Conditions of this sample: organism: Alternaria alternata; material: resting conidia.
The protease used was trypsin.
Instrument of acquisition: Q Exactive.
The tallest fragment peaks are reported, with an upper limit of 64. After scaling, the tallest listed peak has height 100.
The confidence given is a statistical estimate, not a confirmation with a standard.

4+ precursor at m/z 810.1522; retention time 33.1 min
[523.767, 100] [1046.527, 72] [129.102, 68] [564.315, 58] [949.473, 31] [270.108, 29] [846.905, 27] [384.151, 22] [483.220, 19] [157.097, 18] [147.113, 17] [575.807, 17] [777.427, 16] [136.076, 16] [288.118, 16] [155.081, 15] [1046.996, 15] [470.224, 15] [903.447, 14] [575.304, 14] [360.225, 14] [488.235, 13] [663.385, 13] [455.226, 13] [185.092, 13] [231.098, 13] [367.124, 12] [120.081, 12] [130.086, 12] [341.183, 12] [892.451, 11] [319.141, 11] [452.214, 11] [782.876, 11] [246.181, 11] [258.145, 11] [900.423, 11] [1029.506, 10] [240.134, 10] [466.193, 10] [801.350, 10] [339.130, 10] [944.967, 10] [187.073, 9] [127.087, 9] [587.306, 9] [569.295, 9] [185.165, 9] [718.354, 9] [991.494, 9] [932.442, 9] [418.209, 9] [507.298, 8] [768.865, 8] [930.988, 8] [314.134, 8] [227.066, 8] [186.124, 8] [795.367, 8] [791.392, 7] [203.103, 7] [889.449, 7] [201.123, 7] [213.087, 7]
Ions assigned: 523.767 is y10²⁺, 1046.527 is y10, 129.102 is a2, 564.315 is y5, 949.473 is y9, 270.108 is PGD internal, 846.905 is b15²⁺, 384.151 is PGDN internal, 483.220 is PGDNV internal, 157.097 is b2, 147.113 is y1, 777.427 is y7, 288.118 is TEG internal, 155.081 is PG internal, 1046.996 is b19²⁺, 470.224 is b5-H2O, 903.447 is b16²⁺, 360.225 is y3, 488.235 is b5, 663.385 is y6, 185.092 is TT-H2O internal, 231.098 is TE internal, 120.081 is Imm-F, 130.086 is y1-NH3, 341.183 is b4-H2O, 892.451 is y8, 319.141 is GFN internal, 782.876 is b14²⁺, 246.181 is y2, 258.145 is b3, 1029.506 is y10-NH3, 240.134 is b3-H2O, 944.967 is b17-H2O²⁺, 187.073 is EG internal, 127.087 is PG-CO internal, 587.306 is b6, 569.295 is b6-H2O, 718.354 is b13²⁺, 932.442 is y9-NH3, 418.209 is NVGF internal, 507.298 is y4, 203.103 is TT internal, 201.123 is VT internal, 213.087 is TE-H2O internal
Peptide: GVTTEVKSVEMHHEQLTEGVPGDNVGFNVK [99%]
Elemental formula: C139H221N39O48S
Calculated monoisotopic mass: 3236.5772 Da
Error: +0.8 ppm
Share of listed intensity explained: 80%
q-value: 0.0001
Measured neutral mass: 3236.580 Da
Order not shown by the fragments: G1-V2, T4-E5, K7-H13, T17-G19